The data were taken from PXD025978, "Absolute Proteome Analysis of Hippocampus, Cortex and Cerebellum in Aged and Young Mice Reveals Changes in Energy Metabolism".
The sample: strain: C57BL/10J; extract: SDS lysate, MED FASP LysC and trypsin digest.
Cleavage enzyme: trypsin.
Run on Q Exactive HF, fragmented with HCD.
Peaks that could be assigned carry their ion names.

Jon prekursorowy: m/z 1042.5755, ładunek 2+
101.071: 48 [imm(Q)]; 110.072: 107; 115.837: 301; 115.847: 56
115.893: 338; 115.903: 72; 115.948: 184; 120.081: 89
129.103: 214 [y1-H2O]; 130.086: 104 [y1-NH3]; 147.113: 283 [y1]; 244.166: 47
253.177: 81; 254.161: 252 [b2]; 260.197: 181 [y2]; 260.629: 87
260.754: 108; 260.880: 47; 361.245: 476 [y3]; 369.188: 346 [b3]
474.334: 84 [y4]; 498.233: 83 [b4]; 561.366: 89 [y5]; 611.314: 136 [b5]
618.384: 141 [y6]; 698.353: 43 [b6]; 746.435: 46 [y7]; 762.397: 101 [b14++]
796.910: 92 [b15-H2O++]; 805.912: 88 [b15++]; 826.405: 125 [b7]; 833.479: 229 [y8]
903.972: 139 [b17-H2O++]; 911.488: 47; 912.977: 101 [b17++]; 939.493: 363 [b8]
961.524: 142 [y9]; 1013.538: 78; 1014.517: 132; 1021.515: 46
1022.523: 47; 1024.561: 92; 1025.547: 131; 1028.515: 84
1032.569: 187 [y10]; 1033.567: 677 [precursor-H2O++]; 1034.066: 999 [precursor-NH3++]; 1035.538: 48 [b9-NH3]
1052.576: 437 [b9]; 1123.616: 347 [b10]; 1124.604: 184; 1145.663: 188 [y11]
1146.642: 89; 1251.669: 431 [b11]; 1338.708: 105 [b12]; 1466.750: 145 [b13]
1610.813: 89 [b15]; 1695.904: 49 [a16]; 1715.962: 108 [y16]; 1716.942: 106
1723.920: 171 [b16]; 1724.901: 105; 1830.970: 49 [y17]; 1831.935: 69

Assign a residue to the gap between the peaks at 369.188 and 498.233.
gap=129.045; residue=glutamate (E); residue mass=129.043

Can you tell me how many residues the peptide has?
Number of residues: 19.

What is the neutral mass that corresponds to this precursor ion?
Computed: 2083.136 Da. Method: (m/z − 1.00728) × 2.

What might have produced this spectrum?
* RPDEISQILAQSQGSITLK, 0.99

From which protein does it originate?
MAGUK p55 subfamily member 3 (Mpp3, O88910), residues 195 to 213.

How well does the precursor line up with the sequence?
The calculated value is m/z 1042.5709, and the resulting error is +4.4 ppm.

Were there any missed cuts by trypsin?
Missed sites: 0.

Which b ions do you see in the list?
b2, b3, b4, b5, b6, b7, b8, b9, b10, b11, b12, b13, b14, b15, b16 and b17.